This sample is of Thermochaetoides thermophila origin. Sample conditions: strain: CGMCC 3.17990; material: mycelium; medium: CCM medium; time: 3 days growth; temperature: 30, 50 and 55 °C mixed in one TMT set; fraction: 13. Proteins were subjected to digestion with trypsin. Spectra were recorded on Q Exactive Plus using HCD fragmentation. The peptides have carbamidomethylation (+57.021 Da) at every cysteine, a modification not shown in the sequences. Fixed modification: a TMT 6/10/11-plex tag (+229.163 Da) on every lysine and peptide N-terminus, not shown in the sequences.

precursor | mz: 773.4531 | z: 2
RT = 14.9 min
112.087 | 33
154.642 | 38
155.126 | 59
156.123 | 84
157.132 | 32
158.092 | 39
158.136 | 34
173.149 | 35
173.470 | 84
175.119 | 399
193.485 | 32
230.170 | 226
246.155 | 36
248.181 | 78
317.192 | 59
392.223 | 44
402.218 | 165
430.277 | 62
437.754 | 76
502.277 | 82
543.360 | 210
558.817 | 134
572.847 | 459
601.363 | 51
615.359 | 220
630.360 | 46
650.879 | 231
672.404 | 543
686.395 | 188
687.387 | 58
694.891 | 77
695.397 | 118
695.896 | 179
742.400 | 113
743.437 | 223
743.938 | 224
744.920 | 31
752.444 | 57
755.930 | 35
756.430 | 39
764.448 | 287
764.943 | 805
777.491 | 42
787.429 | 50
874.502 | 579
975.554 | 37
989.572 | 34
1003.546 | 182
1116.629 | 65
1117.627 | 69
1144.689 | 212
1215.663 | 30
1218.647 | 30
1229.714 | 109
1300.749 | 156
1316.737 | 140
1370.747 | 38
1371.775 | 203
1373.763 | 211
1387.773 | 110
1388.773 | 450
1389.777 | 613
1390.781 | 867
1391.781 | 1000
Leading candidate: GDKDEILAAR (confidence 0.99)
PTMs: only the fixed ones; Calculated mass: 1544.8928 Da; Intensity explained: 52%; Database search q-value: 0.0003; Protein: Xaa-Pro aminopeptidase (CTHT_0021370, G0S3I4); Location: 335-344; Organism: Chaetomium thermophilum; Residues the ladder does not order: none
Marked peaks: 175.119 (y1), 246.155 (y2), 317.192 (y3), 430.277 (y4), 543.360 (y5), 672.404 (y6), 787.429 (y7), 1144.689 (y8), 572.847 (y8(2+)), 630.360 (y9(2+)), 402.218 (b2), 874.502 (b4), 1003.546 (b5), 502.277 (b5(2+)), 1116.629 (b6), 558.817 (b6(2+)), 1229.714 (b7), 615.359 (b7(2+)), 1300.749 (b8), 650.879 (b8(2+)), 1371.775 (b9), 686.395 (b9(2+)), 158.092 (y1-NH3), 975.554 (a5), 764.448 (precursor-H2O(2+)), 764.943 (precursor-NH3(2+)), 112.087 (imm. R-NH3), 230.170 (intact tag), 1117.627 (b6 13C)